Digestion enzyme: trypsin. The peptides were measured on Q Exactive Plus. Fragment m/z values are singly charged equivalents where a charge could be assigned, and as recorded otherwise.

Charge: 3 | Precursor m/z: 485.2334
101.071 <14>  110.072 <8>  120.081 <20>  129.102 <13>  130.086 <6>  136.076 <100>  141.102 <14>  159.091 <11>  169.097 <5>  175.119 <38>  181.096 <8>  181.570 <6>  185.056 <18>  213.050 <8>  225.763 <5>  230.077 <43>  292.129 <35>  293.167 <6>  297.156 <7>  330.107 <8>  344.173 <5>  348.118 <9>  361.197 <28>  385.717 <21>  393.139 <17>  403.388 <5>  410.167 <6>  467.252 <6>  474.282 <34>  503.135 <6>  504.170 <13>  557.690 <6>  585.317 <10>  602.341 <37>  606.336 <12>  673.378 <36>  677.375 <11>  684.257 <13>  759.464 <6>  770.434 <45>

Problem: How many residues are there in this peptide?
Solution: Residue count: 11.

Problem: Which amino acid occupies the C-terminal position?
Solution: Arginine, i.e. R.

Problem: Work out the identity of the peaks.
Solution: Q immonium (101.071), Y immonium (136.076), internal PA-CO (141.102), W immonium (159.091), internal PA (169.097), y1 (175.119), b2-NH3 (213.050), b2 (230.077), internal YQ (292.129), internal PAQ (297.156), y2-NH3 (344.173), y2 (361.197), y6^2+ (385.717), b3 (393.139), y7^2+ (467.252), y3 (474.282), b4-NH3 (504.170), y4-NH3 (585.317), y4 (602.341), y5 (673.378), b5 (684.257), y6 (770.434)

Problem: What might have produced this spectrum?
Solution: {"DNYQYPAQIWR": "near certain, 99%"}

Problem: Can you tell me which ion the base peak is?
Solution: For m/z 136.076, the assignment is Y immonium: the immonium ion of tyrosine.

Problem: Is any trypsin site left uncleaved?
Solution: Missed cleavages: none.

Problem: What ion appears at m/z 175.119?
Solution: The ion y1 accounts for m/z 175.119: the last residue (R), charge 1+.

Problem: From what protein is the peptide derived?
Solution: Peptidase M1 membrane alanine aminopeptidase domain-containing protein (SAMN05444388_101130, A0A1M5FVS1), residues 688 to 698 (other genes whose proteins hold it: 1).